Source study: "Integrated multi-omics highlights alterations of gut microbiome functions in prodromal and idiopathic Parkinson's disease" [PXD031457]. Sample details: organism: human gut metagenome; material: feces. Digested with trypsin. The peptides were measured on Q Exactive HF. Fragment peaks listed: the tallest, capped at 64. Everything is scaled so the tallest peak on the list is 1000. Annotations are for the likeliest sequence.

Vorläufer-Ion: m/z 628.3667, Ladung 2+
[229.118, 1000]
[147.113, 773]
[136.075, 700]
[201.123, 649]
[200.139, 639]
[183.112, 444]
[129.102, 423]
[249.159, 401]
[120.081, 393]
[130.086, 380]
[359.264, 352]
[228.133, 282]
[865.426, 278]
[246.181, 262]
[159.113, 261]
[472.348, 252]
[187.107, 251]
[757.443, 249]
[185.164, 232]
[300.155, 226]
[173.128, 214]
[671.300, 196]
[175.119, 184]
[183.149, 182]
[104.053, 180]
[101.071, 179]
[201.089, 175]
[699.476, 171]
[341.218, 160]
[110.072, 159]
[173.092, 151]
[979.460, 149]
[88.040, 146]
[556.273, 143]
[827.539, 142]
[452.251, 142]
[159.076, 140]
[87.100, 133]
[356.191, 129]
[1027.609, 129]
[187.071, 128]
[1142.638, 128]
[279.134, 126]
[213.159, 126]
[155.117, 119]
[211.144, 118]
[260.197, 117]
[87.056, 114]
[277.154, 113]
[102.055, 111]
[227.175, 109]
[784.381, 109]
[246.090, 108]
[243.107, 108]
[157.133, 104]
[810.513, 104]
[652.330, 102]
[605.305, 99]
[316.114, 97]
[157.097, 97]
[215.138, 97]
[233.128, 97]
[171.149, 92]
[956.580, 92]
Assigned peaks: nothing assigned
What it could be: unknown
Neutral mass: 1254.719 Da